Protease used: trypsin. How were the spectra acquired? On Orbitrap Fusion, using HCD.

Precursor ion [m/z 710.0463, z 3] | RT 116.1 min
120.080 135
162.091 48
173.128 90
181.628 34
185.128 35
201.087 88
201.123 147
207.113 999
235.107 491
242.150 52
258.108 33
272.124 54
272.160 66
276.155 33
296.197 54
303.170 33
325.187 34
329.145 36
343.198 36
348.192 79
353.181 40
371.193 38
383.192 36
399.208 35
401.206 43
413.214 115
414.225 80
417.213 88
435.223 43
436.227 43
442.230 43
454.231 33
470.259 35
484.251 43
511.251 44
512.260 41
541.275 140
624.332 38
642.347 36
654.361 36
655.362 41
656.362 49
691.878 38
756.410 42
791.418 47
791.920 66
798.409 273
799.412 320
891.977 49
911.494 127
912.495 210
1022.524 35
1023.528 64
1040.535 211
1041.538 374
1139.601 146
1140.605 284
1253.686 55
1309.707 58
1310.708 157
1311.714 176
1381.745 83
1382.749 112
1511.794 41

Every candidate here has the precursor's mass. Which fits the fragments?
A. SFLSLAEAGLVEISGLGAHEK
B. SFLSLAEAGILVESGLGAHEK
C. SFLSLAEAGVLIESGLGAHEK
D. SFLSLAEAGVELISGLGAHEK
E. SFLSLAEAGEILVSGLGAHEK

Answer: A

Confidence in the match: 99%
Annotation: y_3^2+ 207.113 | b_2 235.107 | y_8 798.409 | y_10 1040.535 | internal-LS 201.123 | y_11 1139.601 | y_5 541.275 | imm F 120.080 | y_9 911.494 | y_3 413.214 | internal-LS-CO 173.128 | internal-AE 201.087 | b_4-H2O 417.213 | b_3 348.192 | internal-SLA 272.160 | y_13 1309.707 | internal-AEA 272.124 | internal-AGL 242.150 | internal-SLAE 401.206 | y_4 484.251 | b_4 435.223 | y_13^2+ 655.362 | y_10-NH3^2+ 512.260 | internal-EAGL 371.193 | y_6 654.361 | internal-AEAG 329.145 | y_10-H2O 1022.524 | internal-LA 185.128 | internal-EAG 258.108 | y_2 276.155